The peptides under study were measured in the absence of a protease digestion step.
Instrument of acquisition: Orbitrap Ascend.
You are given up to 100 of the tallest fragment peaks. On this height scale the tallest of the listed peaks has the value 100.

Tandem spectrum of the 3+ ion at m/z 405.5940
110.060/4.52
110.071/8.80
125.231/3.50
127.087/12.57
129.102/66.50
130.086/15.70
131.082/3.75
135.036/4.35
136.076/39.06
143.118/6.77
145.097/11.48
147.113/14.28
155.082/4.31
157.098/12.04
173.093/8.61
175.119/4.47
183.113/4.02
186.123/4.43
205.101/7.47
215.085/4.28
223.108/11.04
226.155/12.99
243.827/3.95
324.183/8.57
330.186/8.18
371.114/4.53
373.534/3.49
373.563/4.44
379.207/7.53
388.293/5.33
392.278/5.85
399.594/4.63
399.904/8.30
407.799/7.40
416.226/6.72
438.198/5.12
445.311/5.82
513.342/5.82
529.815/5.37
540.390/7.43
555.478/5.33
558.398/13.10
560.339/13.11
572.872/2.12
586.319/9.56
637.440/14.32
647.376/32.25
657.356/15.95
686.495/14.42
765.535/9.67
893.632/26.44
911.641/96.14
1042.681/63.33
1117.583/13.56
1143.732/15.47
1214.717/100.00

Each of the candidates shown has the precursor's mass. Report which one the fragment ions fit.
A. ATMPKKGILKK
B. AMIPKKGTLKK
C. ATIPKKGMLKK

The answer is ATMPKKGILKK, option A. Matches (b and y ions) = 9 for A, 3 for B and 5 for C.

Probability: 99%
Fragment matches:
129.102: y1-H2O
130.086: y1-NH3
145.097: a2
147.113: y1
155.082: b2-H2O
173.093: b2
388.293: y3
399.594: p-H2O^3
407.799: y7^2
558.398: y5
637.440: PKKGIL internal
686.495: y6
911.641: y8
1042.681: y9
1143.732: y10